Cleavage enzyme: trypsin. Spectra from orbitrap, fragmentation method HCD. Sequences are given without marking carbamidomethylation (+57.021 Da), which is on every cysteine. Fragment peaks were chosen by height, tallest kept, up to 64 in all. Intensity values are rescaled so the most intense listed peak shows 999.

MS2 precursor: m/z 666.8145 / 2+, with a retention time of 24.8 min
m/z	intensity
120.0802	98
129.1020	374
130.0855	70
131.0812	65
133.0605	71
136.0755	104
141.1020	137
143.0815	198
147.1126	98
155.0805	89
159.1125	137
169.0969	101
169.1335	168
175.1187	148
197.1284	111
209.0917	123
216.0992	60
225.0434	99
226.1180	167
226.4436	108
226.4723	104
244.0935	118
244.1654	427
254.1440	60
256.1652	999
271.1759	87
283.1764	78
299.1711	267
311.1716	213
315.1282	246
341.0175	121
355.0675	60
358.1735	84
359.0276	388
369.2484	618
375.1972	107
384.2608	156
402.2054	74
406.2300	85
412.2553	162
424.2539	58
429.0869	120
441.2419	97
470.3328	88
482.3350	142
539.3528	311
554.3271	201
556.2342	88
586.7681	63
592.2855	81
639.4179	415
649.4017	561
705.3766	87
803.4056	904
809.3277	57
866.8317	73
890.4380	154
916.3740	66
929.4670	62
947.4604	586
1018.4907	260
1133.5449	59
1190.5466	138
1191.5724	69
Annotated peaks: 143.08 (b2) | 175.12 (y1) | 216.10 (int(AGS)) | 244.09 (int(AGD)) | 315.13 (b4) | 358.17 (y3-NH3) | 375.20 (y3) | 402.21 (y7^2) | 586.77 (y12-H2O^2) | 803.41 (y7) | 890.44 (y8) | 947.46 (y9) | 1018.49 (y10) | 1190.55 (y12)
Peptide call: AAGDAGSPMSLAER (99%)
PTMs: none
Share of listed intensity explained: 27%
Bond coverage: 7 of 13
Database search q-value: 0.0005
Neutral mass: 1331.614 Da